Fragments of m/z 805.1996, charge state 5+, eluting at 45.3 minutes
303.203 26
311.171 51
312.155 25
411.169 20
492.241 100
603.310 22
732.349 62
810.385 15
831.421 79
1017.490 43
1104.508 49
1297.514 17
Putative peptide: VIYPAGQKQEQLAVTNNDENSTYLIQSWVENADGVK
Probability correct: 0.60
Other possibilities: -
Neutral mass: 4020.962 Da
Annotation: {"y3+": 303.203, "y6+": 603.310, "y7+": 732.349, "y8+": 831.421}

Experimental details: The protease here was trypsin. Data acquired on Q Exactive.